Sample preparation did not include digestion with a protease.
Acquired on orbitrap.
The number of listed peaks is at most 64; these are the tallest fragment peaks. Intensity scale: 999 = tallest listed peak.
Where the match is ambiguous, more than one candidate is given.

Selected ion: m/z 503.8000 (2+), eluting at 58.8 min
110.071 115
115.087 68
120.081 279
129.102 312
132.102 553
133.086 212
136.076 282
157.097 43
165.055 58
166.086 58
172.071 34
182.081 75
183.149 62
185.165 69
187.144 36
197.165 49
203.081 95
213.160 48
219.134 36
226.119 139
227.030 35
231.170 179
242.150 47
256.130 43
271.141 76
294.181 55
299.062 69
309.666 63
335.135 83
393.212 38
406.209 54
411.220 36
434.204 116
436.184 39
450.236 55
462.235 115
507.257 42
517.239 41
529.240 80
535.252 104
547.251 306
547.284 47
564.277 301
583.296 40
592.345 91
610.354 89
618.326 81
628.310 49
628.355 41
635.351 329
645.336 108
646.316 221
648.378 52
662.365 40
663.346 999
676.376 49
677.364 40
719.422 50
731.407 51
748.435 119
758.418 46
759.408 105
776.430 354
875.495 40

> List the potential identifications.
1) KTYGNVLVL, 0.99

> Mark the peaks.
- 132.102: y1
- 136.076: Y immonium
- 172.071: int(GN)
- 213.160: y2-18
- 231.170: y2
- 271.141: int(GNV)
- 335.135: int(YGN)
- 393.212: b3
- 434.204: int(YGNV)
- 436.184: int(TYGN)
- 450.236: b4
- 547.251: b5-17
- 564.277: b5
- 635.351: a6
- 645.336: b6-18
- 646.316: b6-17
- 663.346: b6
- 748.435: a7
- 758.418: b7-18
- 759.408: b7-17
- 776.430: b7
- 875.495: b8

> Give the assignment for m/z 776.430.
The signal at m/z 776.430 is annotated b7: the first 7 residues (KTYGNVL), charge 1+.

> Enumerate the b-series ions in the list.
b3, b4, b5, b6, b7 and b8.